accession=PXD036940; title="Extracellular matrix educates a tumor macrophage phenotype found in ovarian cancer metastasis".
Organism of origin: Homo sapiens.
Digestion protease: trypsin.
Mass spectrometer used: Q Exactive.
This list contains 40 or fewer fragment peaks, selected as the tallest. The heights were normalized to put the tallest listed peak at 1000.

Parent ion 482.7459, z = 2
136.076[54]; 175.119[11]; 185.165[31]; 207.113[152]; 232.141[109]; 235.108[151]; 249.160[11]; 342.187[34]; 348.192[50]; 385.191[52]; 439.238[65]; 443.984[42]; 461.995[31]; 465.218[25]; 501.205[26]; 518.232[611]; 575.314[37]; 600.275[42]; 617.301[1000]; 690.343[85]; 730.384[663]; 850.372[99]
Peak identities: y_1 = 175.119, y_2 = 232.141, y_5 = 518.232, y_6 = 617.301, y_7 = 730.384, b_2 = 235.108, b_3 = 348.192, y_5-NH3 = 501.205, y_6-NH3 = 600.275, a_2 = 207.113, imm Y = 136.076
Suggested sequence: AYIVGNDGR (99%)
PTMs: none
Explained intensity: 85%
Bonds covered: 5 of 8
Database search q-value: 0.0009
Taxon: Homo sapiens
Order not fixed by the main ion series: A1-Y2, G5-D7